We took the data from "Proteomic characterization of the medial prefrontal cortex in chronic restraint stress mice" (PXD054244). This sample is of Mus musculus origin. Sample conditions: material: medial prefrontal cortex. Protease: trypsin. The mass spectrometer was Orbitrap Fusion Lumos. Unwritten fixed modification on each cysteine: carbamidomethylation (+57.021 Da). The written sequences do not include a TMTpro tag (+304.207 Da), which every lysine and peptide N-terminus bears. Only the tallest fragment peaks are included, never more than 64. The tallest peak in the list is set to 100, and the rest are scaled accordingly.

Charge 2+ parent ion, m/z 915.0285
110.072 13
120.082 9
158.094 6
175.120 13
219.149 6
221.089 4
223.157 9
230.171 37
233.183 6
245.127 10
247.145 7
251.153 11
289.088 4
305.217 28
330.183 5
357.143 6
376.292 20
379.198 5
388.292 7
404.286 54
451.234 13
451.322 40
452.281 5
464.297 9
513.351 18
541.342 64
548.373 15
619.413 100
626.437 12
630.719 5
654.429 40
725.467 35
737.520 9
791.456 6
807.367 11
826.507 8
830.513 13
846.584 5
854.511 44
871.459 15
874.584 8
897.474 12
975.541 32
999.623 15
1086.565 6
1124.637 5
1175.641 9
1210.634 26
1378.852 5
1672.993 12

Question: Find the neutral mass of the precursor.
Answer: Neutral mass: 1828.042 Da; formula: (m/z − 1.00728) × 2.

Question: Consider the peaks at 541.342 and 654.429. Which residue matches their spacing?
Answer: The observed gap, 113.087, agrees with the residue mass of leucine or isoleucine (L/I), 113.084.

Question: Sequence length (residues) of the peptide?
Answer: Its length is 12 residues.

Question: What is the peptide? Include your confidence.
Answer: VHLAEPSGDPAK [high, 98%]

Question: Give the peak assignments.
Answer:
mz,ion
110.072,H immonium
223.157,internal HL-CO
251.153,internal HL
305.217,whole tag
357.143,internal PSGD
376.292,a1
404.286,b1
451.234,internal HLAE
451.322,y1
513.351,a2
541.342,b2
619.413,y3
626.437,a3
654.429,b3
725.467,b4
791.456,y5
854.511,b5
975.541,y7
1175.641,y9
1210.634,b9

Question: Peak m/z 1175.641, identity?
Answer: m/z 1175.641 is assigned as y9, that is, the last 9 residues (AEPSGDPAK), charge 1+.

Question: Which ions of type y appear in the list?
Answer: y1, y3, y5, y7 and y9.